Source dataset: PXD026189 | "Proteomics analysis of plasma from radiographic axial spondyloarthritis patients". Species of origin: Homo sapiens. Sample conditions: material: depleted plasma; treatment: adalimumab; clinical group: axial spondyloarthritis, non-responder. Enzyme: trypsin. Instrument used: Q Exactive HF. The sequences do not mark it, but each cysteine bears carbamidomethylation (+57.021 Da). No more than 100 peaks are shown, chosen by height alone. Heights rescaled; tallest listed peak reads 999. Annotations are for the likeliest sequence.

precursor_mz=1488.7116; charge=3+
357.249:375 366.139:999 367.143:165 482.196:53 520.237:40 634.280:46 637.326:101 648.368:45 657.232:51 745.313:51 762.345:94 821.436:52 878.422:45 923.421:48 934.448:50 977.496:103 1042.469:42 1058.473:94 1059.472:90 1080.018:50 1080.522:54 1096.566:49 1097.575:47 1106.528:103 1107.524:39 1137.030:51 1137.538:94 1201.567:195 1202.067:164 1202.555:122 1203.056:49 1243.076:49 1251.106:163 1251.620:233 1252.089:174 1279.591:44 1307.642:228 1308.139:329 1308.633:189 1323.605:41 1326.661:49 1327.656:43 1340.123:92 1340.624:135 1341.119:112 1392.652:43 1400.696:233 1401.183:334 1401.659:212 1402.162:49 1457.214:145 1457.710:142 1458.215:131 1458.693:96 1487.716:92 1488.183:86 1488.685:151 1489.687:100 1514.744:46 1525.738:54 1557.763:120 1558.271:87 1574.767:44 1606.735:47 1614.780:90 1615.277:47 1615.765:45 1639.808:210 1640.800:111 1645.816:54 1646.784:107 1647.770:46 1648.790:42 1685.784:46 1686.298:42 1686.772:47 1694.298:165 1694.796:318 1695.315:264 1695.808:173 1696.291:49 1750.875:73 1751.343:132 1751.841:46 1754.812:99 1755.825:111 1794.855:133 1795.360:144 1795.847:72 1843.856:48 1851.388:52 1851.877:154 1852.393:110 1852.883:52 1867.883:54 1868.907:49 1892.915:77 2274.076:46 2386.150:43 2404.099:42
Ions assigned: 357.249 -> y3 | 648.368 -> y5 | 977.496 -> y8 | 1106.528 -> y9 | 1525.738 -> y13 | 1639.808 -> y14 | 1754.812 -> y15 | 1867.883 -> y16 | 934.448 -> y16^2 | 1080.018 -> y18^2 | 1137.030 -> y19^2 | 1201.567 -> y20^2 | 1251.106 -> y21^2 | 1307.642 -> y22^2 | 1400.696 -> y23^2 | 1457.214 -> y24^2 | 1614.780 -> y27^2 | 1751.343 -> y29^2 | 1794.855 -> y30^2 | 1851.877 -> y31^2 | 520.237 -> b4 | 634.280 -> b5 | 762.345 -> b6 | 1685.784 -> y28-H2O^2 | 745.313 -> b6-NH3 | 1058.473 -> b9-H2O | 1059.472 -> b9-H2O M+1 | 1080.522 -> y18^2 M+1 | 1107.524 -> y9 M+1 | 1137.538 -> y19^2 M+1 | 1202.067 -> y20^2 M+1 | 1308.139 -> y22^2 M+1 | 1308.633 -> y22^2 M+2 | 1457.710 -> y24^2 M+1 | 1458.215 -> y24^2 M+2 | 1615.277 -> y27^2 M+1 | 1615.765 -> y27^2 M+2 | 1640.800 -> y14 M+1 | 1686.298 -> y28-H2O^2 M+1 | 1751.841 -> y29^2 M+1 | 1755.825 -> y15 M+1 | 1795.360 -> y30^2 M+1 | 1795.847 -> y30^2 M+2 | 1852.393 -> y31^2 M+1 | 1852.883 -> y31^2 M+2
Proposed sequence: YVEQNQNSICN[Deamidated]SLLWLVENYQLDNGSFKENSQYQPIK
Probability: 70%
Alternatives: YVEQNQNSICNSLLWLVENYQLDNGSFKENSQYQPIK isolated at M+1, 10%
The extra dalton could be deamidation or an isotope peak.
Neutral mass: 4463.113 Da